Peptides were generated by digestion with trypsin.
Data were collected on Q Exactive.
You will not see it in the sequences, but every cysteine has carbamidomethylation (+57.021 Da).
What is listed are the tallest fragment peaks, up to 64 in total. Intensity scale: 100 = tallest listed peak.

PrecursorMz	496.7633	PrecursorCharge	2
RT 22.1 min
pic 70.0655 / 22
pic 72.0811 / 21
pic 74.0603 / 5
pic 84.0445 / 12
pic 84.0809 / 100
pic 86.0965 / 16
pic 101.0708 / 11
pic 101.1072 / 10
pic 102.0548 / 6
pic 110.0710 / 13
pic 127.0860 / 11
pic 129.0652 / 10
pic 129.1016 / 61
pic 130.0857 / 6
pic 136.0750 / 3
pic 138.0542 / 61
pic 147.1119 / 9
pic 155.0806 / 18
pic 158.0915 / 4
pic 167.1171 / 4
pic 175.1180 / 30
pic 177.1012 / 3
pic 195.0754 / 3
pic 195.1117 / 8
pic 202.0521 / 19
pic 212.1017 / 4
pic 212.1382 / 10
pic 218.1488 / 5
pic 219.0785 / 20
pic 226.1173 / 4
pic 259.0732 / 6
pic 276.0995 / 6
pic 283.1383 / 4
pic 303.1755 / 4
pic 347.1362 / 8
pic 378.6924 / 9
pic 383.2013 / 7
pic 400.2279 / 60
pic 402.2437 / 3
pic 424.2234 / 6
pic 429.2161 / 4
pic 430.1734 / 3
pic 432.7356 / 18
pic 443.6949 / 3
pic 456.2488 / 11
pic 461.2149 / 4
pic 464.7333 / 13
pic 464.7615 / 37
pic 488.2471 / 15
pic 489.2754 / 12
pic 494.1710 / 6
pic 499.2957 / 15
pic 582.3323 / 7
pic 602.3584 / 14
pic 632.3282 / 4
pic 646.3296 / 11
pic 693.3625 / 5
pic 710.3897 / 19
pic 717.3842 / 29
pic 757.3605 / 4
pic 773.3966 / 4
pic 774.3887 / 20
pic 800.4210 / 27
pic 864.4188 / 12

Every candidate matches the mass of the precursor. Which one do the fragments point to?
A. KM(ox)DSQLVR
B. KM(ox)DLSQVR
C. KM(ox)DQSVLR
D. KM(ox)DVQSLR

B; KM(ox)DLSQVR. Ion types: b and y; matched: 4 for A, 6 for B, 4 for C and 4 for D.

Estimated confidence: secure, 99%
Interpreted peaks:
Imm-V 72.0811
Imm-Q-NH3 84.0445
Imm-K-NH3 84.0809
Imm-L/I 86.0965
Imm-Q 101.0708
a(1) 101.1072
y(1)-NH3 158.0915
y(1) 175.1180
b(2)-CH4SO 212.1382
y(3) 402.2437
precursor-CH4SO(2+) 464.7615
precursor-NH3(2+) 488.2471
y(4) 489.2754
y(5) 602.3584
y(6) 717.3842
y(7)-CH4SO 800.4210
y(7) 864.4188
Likely interfering peptide: AM(ox)QM(ox)VPQR, 2+, precursor 496.74. Ions: b(2) 219.0785, y(2) 303.1755, b(3) 347.1362, y(3) 400.2279, b(4) 494.1710, y(4) 499.2957, y(5) 646.3296, y(6) 774.3887